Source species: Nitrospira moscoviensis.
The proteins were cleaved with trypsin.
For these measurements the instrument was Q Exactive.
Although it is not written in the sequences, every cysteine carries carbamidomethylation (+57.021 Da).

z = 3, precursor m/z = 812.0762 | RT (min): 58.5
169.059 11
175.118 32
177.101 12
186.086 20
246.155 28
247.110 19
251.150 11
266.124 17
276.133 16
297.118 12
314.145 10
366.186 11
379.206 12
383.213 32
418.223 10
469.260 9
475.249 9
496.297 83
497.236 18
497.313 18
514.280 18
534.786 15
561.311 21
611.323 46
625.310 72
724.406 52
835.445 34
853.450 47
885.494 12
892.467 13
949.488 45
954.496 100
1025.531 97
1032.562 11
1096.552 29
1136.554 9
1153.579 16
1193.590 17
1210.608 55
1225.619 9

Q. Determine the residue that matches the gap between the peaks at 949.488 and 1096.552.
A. The distance between the peaks is 147.064, which fits the residue mass of phenylalanine (F), 147.068.

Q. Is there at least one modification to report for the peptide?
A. Yes - oxidation on M2.

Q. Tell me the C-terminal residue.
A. Arginine [R].

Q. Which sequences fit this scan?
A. VM[Oxidation]IHQPLGGFQGQATEIDIHAR (99%)

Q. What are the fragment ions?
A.
* 954.496 = y(8)
* 1025.531 = y(9)
* 496.297 = y(4)
* 625.310 = b(5)
* 1210.608 = y(11)
* 724.406 = y(6)
* 853.450 = y(7)
* 611.323 = y(5)
* 949.488 = b(9)
* 835.445 = b(7)
* 175.118 = y(1)
* 383.213 = y(3)
* 1096.552 = b(10)
* 246.155 = y(2)
* 561.311 = b(5)-CH4SO
* 186.086 = internal QG
* 247.110 = b(2)
* 266.124 = internal HQ
* 1193.590 = y(11)-NH3
* 276.133 = internal FQ
* 892.467 = b(8)
* 379.206 = internal IHQ
* 885.494 = b(9)-CH4SO
* 251.150 = internal IH
* 1032.562 = b(10)-CH4SO
* 366.186 = y(3)-NH3
* 314.145 = internal QGQ
* 418.223 = b(7)++
* 1136.554 = y(10)-NH3
* 475.249 = b(9)++

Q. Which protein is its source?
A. ATP-dependent Clp protease proteolytic subunit (clpP, A0A0K2G6Z7), residues 119 to 140.

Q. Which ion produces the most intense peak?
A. For m/z 954.496, the assignment is y(8): the last 8 residues (TEIDIHAR), charge 1+.

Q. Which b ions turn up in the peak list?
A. b2, b5, b7, b8, b9 and b10.

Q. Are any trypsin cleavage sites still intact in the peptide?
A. Missed sites: 0.